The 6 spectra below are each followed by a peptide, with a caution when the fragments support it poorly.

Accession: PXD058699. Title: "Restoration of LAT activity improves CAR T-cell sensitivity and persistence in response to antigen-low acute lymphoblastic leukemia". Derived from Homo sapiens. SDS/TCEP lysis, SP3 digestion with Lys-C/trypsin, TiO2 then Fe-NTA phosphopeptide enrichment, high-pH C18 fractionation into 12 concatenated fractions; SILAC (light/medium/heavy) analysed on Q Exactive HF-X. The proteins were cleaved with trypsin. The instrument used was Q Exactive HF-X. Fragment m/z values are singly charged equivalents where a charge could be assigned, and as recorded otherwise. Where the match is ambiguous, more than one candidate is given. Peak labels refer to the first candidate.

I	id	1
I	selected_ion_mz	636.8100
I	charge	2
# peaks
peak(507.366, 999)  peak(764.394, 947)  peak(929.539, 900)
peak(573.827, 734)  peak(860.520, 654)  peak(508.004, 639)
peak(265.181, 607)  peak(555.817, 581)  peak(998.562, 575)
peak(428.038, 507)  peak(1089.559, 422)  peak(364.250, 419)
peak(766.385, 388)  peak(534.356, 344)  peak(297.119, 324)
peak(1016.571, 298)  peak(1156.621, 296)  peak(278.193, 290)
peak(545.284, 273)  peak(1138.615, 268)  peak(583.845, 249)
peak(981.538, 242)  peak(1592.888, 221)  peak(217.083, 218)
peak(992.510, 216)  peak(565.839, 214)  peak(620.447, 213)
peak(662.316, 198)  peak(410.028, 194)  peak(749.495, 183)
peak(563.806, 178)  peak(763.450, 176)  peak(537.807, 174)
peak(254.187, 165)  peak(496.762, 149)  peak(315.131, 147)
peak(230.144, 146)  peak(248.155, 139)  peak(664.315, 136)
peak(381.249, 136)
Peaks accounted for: 248.155 [y2-NH3], 265.181 [y2], 315.131 [b4-H3PO4], 364.250 [y3], 534.356 [y5], 860.520 [y8], 929.539 [y9-H3PO4], 1016.571 [y10-H3PO4]
Interpretation: TGSS(+79.97)PTQGIVNK(+4.03)
Certainty: very likely
Other possibilities: TGS(+79.97)SPTQGIVNK(+4.03) (long shot)
Molecular formula: C49H82[2H]4N15O22P
Calculated mass: 1271.6061 Da
Matched intensity: 25%
Backbone bonds with an ion: 4 of 11
Neutral mass: 1271.605 Da

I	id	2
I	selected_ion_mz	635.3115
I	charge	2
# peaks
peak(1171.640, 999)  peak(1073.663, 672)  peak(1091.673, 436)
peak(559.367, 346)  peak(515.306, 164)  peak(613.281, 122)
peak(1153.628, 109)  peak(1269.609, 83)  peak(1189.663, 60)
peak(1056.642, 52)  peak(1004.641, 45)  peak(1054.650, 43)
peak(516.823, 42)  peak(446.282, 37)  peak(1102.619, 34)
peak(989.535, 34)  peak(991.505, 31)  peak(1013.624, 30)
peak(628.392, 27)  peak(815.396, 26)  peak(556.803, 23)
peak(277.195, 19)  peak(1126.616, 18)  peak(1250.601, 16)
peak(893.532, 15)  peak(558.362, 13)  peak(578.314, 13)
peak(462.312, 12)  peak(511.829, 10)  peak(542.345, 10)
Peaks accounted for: 277.195 [y2-NH3], 446.282 [b4-H3PO4], 462.312 [y4], 542.345 [y5-NH3], 559.367 [y5], 613.281 [b5-H3PO4], 628.392 [y6-H3PO4], 989.535 [y8], 991.505 [b9-H3PO4], 1004.641 [y9-H3PO4], 1102.619 [y9], 1269.609 [parent]
Interpretation: S(+79.97)LTR(+6.02)S(+79.97)PPAIR(+6.02)
Certainty: very likely
Molecular formula: C35[13C]12H86N16O20P2
Calculated mass: 1268.6082 Da
Matched intensity: 23%
Backbone bonds with an ion: 4 of 9
Neutral mass: 1268.608 Da

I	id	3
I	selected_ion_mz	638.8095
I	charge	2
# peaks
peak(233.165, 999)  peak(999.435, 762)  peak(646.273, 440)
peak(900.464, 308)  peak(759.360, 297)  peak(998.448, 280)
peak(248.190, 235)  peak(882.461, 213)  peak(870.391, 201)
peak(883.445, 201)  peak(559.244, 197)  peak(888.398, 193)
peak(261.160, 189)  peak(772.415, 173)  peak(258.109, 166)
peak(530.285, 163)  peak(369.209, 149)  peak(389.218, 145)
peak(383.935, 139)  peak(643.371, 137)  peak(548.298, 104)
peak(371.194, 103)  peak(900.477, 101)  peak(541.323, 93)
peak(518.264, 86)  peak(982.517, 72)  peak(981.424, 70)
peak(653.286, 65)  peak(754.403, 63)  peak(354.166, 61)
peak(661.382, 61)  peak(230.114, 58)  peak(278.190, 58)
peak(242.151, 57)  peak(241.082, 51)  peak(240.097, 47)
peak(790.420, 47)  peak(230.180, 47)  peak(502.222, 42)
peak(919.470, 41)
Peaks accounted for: 230.114 [internal QE-CO], 230.180 [y2-H2O], 233.165 [a2], 240.097 [internal QE-H2O], 242.151 [internal IQ], 248.190 [y2], 258.109 [internal QE], 261.160 [b2], 371.194 [internal IQE], 389.218 [b3], 502.222 [y4], 518.264 [b4], 548.298 [y6-H3PO4], 559.244 [y5], 646.273 [y6], 661.382 [y7-H3PO4], 759.360 [y7], 790.420 [y8-H3PO4], 870.391 [y8-H2O], 888.398 [y8], 998.448 [y9-H2O], 999.435 [y9-NH3]
Interpretation: FIQELSGSS(+79.97)PK(+4.03)
Certainty: very likely
Other possibilities: FIQELSGS(+79.97)SPK(+4.03) (long shot)
Molecular formula: C53H82[2H]4N13O21P
Calculated mass: 1275.6050 Da
Matched intensity: 69%
Backbone bonds with an ion: 7 of 10
Neutral mass: 1275.604 Da

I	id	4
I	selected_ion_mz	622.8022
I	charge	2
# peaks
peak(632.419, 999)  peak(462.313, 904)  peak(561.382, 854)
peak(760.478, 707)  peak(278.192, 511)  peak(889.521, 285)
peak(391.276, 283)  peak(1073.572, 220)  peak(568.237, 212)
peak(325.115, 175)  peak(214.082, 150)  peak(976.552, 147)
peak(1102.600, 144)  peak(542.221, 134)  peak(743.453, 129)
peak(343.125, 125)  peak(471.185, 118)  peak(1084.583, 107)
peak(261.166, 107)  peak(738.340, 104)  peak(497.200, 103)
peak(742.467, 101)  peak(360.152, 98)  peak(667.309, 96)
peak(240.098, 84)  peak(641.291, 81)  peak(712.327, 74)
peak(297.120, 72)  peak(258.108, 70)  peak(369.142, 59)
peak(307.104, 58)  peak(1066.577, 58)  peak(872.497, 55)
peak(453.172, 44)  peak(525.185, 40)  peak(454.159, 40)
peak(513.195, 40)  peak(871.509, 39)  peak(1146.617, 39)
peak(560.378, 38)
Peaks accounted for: 258.108 [b3-H3PO4], 261.166 [y2-NH3], 278.192 [y2], 391.276 [y3], 462.313 [y4], 561.382 [y5], 632.419 [y6], 743.453 [y7-NH3], 760.478 [y7], 871.509 [y8-H2O], 872.497 [y8-NH3], 889.521 [y8], 976.552 [y9]
Interpretation: TS(+79.97)SEQAVALPR(+6.02)
Certainty: toss-up
Other possibilities: T(+79.97)SSEQAVALPR(+6.02) (toss-up)
Neutral mass: 1243.590 Da

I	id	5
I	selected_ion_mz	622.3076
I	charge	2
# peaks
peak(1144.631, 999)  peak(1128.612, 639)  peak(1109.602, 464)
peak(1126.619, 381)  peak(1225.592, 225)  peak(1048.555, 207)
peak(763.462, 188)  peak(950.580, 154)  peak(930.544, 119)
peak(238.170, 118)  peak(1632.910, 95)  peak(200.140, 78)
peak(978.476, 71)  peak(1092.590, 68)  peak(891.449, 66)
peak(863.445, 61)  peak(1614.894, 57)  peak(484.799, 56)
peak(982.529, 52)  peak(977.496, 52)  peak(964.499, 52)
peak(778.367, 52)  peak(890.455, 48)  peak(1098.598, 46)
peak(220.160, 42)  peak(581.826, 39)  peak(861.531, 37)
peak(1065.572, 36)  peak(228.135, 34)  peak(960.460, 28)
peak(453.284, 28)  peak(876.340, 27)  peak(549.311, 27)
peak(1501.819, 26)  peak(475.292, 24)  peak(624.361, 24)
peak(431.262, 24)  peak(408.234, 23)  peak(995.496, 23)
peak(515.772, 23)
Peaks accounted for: 220.160 [y2-H2O], 238.170 [y2], 431.262 [y7²⁺], 861.531 [y7], 876.340 [b7-NH3], 930.544 [y8-H3PO4], 995.496 [b9-H3PO4]
Interpretation: QSS(+79.97)SR(+6.02)FNLSK(+4.03)
Certainty: toss-up
Other possibilities: QS(+79.97)SSR(+6.02)FNLSK(+4.03) (long shot)
Neutral mass: 1242.601 Da

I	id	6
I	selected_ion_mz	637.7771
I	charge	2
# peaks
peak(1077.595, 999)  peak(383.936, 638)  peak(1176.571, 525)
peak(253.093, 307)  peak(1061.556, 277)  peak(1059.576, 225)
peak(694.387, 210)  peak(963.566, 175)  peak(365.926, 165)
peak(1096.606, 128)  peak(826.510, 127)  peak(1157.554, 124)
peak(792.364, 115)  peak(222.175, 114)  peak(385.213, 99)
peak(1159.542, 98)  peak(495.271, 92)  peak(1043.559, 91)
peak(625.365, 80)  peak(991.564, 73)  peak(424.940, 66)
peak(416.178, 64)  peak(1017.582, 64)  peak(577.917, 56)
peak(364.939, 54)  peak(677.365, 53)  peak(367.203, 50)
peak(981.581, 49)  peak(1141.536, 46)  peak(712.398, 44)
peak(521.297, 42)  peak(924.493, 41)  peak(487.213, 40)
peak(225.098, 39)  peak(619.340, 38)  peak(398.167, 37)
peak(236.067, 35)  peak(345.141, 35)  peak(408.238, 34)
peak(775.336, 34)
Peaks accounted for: 225.098 [a2], 253.093 [b2], 367.203 [b3-H2O], 385.213 [b3], 625.365 [y5-H3PO4], 792.364 [y6-H3PO4], 924.493 [y7-H3PO4], 1061.556 [y8-H3PO4], 1159.542 [y8]
Interpretation: DHK(+4.03)S(+79.97)NS(+79.97)K(+4.03)ER(+6.02)
Certainty: near certain
Molecular formula: C37[13C]6H67[2H]8N17O23P2
Calculated mass: 1273.5400 Da
Matched intensity: 20%
Backbone bonds with an ion: 3 of 8
Neutral mass: 1273.540 Da